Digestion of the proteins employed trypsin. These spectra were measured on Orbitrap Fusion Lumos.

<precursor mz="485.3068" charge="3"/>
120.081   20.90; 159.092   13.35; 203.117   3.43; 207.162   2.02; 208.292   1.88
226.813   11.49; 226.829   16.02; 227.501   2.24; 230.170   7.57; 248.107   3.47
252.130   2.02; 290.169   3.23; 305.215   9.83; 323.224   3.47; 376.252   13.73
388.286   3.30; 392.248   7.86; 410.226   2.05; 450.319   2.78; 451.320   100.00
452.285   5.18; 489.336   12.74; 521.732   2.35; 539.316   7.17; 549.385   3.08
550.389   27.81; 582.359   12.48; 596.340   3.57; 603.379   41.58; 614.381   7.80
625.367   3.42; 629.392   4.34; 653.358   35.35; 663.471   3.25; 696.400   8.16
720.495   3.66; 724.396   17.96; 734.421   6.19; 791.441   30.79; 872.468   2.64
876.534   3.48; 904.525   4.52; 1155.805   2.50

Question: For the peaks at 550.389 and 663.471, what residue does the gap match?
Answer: The gap amounts to 113.082; the matching residue is leucine or isoleucine (L/I) at residue mass 113.084.

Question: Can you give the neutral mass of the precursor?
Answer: It comes to 1452.899 Da, via (m/z − 1.00728) × 3.

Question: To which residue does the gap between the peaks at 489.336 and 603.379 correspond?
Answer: The two peaks differ by 114.043; this matches asparagine (N), residue mass 114.043.

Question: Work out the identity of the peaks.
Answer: y1 +K[TMTpro] = 451.320, y2 +V = 550.389, y3 +L = 663.471, y4 +G = 720.495, b1 +[TMTpro]-A = 376.252, b2 +I = 489.336, b3 +N = 603.379, b4 +M = 734.421, b5 +G = 791.441, b6 +L = 904.525, a6 = 876.534, tag ion = 305.215

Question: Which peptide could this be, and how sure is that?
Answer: [TMTpro]-AINMGLVK[TMTpro]
Estimated probability: 99%

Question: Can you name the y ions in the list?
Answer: y1, y2, y3 and y4.

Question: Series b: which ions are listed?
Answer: b1, b2, b3, b4, b5 and b6.

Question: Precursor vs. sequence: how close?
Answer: Expected m/z 485.3067; deviation +0.2 ppm.